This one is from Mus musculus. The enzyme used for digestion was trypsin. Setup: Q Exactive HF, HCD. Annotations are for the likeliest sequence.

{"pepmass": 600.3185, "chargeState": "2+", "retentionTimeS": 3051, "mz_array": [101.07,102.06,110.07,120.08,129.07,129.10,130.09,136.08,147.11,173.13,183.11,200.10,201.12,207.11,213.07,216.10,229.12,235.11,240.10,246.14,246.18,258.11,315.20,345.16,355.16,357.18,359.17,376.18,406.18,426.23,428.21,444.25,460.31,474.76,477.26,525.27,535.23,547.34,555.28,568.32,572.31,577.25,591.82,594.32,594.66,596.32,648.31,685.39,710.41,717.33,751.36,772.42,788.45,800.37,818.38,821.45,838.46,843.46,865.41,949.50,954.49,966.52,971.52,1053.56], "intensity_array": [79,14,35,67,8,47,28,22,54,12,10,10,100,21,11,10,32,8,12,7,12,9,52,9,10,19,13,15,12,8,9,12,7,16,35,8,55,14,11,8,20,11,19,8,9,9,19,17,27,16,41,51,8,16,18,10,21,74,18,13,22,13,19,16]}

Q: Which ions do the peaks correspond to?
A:
- 201.12: a2
- 101.07: imm Q
- 843.46: y8
- 147.11: y1
- 315.20: y3
- 772.42: y7
- 129.10: y1-H2O
- 477.26: y9-H2O^2
- 229.12: b2
- 130.09: y1-NH3
- 954.49: y9-NH3
- 572.31: y5
- 971.52: y9
- 357.18: b3
- 685.39: y6
- 102.06: imm E
- 444.25: y4
- 555.28: y5-NH3
- 355.16: internal QEP
- 428.21: b4
- 426.23: y4-H2O

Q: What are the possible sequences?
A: {"DLQASLQEPAK": "99%"}
Apparently also in the isolation window: FSQQYSTIVK, charge 2, m/z 600.82; its peaks: b2 235.11, y2 246.18, y4 460.31, y5 547.34, y6 710.41, y7 838.46, y8 966.52, y9 1053.56